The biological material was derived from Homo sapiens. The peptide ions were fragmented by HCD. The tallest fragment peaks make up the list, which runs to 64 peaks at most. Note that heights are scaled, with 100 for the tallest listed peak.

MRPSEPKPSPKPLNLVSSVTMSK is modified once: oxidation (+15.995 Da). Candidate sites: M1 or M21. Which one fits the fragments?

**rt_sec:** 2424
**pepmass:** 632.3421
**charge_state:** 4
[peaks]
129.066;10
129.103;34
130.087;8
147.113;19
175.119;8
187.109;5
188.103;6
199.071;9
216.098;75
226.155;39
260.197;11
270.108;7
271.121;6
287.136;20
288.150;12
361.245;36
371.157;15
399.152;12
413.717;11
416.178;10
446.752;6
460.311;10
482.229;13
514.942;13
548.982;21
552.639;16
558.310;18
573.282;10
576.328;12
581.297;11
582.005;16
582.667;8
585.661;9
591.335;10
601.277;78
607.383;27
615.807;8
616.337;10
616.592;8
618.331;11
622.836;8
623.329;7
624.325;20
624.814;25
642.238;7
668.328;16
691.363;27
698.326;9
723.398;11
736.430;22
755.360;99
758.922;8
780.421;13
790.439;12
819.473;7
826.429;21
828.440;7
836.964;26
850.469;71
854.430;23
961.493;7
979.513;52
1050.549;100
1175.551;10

The ion evidence from b5 at 601.277, y7 at 755.360 and b15^2 at 836.964 matches a modified M21 and not a modification on M1. M21 is the modified position, so the peptide reads MRPSEPKPSPKPLNLVSSVTM(+15.99)SK.

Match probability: 99%
Peak assignments: 147.11 (y1 +K) | 482.23 (y4 +TM(+15.99)S) | 581.30 (y5 +V) | 668.33 (y6 +S) | 755.36 (y7 +S) | 854.43 (y8 +V) | 758.92 (y14^2) | 288.15 (b2 +MR) | 601.28 (b5 +PSE) | 698.33 (b6 +P) | 826.43 (b7 +K) | 413.72 (b7^2) | 618.33 (b11^2) | 723.40 (b13^2 +PL) | 780.42 (b14^2 +N) | 836.96 (b15^2 +L) | 558.31 (b15^3) | 591.34 (b16^3 +V) | 129.10 (y1-H2O) | 130.09 (y1-NH3) | 691.36 (y7-CH4SO) | 271.12 (b2-NH3) | 573.28 (a5)